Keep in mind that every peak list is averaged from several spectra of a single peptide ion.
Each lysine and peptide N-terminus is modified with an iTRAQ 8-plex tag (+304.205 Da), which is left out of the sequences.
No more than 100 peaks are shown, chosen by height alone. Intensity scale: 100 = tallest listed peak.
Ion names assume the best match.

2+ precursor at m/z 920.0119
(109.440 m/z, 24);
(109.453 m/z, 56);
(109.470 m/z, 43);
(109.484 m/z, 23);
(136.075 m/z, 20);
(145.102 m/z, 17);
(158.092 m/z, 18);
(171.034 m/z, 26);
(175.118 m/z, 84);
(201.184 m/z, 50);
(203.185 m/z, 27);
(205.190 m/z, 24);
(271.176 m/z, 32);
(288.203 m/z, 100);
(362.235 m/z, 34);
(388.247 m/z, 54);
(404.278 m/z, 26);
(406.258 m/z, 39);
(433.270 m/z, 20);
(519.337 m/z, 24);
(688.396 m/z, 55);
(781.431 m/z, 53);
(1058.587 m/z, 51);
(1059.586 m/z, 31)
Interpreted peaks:
y1 +R	175.118
y2 +I	288.203
y6	688.396
y9 +LQE	1058.587
b1 +T	406.258
b2 +L	519.337
b4 +FD	781.431
y1-NH3	158.092
y2-NH3	271.176
y9 iso1	1059.586
Candidates, best first:
1. TLFDLQEISAEIR [very high, 99%]
Elemental formula: C75[13C]7H135N20[15N]O26; Matched intensity: 52%; Source protein: 4-hydroxy-3-methylbut-2-en-1-yl diphosphate synthase (ferredoxin), chloroplastic (ISPG, F4K0E8)

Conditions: The specimen is from Arabidopsis thaliana. Spectra were acquired by HCD fragmentation.